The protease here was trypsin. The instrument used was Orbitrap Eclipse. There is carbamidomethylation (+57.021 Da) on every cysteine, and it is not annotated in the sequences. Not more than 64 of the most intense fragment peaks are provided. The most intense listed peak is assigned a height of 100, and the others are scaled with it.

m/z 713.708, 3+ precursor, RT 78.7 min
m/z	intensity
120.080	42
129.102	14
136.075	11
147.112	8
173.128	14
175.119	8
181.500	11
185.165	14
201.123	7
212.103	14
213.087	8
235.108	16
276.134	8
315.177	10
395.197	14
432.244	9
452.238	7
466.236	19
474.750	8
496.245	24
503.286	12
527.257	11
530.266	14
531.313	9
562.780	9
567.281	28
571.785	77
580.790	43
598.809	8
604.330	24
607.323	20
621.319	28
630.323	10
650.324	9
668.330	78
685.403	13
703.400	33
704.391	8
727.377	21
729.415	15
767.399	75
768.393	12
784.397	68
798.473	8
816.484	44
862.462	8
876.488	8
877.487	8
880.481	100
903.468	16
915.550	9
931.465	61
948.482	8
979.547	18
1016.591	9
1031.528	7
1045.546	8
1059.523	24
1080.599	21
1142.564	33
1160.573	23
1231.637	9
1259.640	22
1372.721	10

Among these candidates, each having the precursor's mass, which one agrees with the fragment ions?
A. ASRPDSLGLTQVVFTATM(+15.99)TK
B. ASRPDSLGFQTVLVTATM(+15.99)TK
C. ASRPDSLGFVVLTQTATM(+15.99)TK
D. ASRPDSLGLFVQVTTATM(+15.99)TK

(B)

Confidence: secure, 99%
Assigned peaks:
- 120.080: imm. F
- 129.102: y1-H2O
- 147.112: y1
- 173.128: int SL-CO
- 201.123: int SL
- 213.087: int PD
- 276.134: int FQ
- 315.177: b3
- 395.197: y3
- 432.244: y4-CH4SO
- 466.236: b9²⁺
- 496.245: y4
- 503.286: y5-CH4SO
- 527.257: b5
- 530.266: b10²⁺
- 567.281: y5
- 571.785: b11-H2O²⁺
- 580.790: b11²⁺
- 604.330: y6-CH4SO
- 621.319: b12-H2O²⁺
- 630.323: b12²⁺
- 650.324: y6-H2O
- 668.330: y6
- 703.400: y7-CH4SO
- 727.377: b7
- 767.399: y7
- 784.397: b8
- 816.484: y8-CH4SO
- 880.481: y8
- 903.468: a9
- 915.550: y9-CH4SO
- 931.465: b9
- 979.547: y9
- 1031.528: a10
- 1059.523: b10
- 1080.599: y10
- 1142.564: b11-H2O
- 1160.573: b11
- 1231.637: a12
- 1259.640: b12
- 1372.721: b13